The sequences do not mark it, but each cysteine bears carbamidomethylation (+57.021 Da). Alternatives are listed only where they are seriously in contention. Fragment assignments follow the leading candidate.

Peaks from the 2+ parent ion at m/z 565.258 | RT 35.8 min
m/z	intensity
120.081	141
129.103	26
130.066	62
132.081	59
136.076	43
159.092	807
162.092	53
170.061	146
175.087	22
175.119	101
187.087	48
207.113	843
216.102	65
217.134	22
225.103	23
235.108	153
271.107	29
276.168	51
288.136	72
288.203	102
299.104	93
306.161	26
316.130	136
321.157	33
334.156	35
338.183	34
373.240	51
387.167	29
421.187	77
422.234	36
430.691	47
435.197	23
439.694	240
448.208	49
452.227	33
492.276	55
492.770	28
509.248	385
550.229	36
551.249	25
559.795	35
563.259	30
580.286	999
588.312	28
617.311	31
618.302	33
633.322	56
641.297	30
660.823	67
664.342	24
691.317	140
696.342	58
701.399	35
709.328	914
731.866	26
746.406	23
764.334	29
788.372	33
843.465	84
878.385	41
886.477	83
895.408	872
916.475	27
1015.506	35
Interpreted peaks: [(120.081, "Imm-F"), (136.076, "Imm-Y"), (159.092, "Imm-W"), (175.119, "y1"), (207.113, "a2"), (235.108, "b2"), (288.136, "internal WE-CO"), (306.161, "internal FW-CO"), (316.130, "internal WE"), (321.157, "y2-NH3"), (334.156, "internal FW"), (338.183, "y2"), (387.167, "internal WEA"), (421.187, "b3"), (435.197, "y3-NH3"), (439.694, "y7-NH3^2"), (448.208, "y7^2"), (452.227, "y3"), (509.248, "y4"), (550.229, "b4"), (563.259, "y5-NH3"), (580.286, "y5"), (691.317, "y6-H2O"), (709.328, "y6"), (878.385, "y7-NH3"), (895.408, "y7")]
Likeliest peptide: SFWEAGNYR (high)
Formula: C52H68N14O15 | Explained intensity: 78% | Bond coverage: 7 of 8 | Taxon: Homo sapiens

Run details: The sample derives from Homo sapiens. The method of fragmentation was HCD.